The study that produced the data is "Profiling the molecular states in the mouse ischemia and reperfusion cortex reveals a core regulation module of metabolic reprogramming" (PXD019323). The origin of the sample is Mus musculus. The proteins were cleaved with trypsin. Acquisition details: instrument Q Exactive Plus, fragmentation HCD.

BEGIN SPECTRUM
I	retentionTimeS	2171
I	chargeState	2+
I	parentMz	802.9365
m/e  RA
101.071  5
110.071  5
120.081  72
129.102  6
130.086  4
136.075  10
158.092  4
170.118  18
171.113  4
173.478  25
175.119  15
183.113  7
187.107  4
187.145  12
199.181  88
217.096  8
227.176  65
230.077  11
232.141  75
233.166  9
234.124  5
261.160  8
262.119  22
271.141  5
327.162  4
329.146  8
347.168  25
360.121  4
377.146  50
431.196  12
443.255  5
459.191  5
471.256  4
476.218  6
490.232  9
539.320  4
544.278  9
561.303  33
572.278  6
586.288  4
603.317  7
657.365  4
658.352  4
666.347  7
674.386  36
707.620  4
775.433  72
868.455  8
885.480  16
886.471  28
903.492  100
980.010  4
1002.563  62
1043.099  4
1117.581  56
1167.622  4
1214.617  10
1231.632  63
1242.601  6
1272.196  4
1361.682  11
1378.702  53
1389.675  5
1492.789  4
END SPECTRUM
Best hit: LLFNDVQTLK[+86.0368]DGR
Reliability: good, 90%
Lower-ranked matches: none
Mods: hydroxyisobutyrylation on K10; Chemical formula: C71H117N19O23; Bond coverage: 11 of 12; Source protein: Plectin (Plec, Q9QXS1)
Peak assignments:
ion	m/z
imm Q	101.071
imm F	120.081
y1-NH3	158.092
y1	175.119
a2	199.181
b2	227.176
int(ND)	230.077
y2	232.141
int(LF-CO)	233.166
int(FN-CO)	234.124
int(LF)	261.160
int(FN)	262.119
int(NDV)	329.146
y3	347.168
int(FND)	377.146
int(FNDV)	476.218
int(LFND)	490.232
y4-NH3	544.278
y4	561.303
b5-NH3	586.288
b5	603.317
y5-NH3	657.365
y5	674.386
y6	775.433
y7-H2O	885.480
y7-NH3	886.471
y7	903.492
y8	1002.563
y9	1117.581
y10	1231.632
y11-NH3	1361.682
y11	1378.702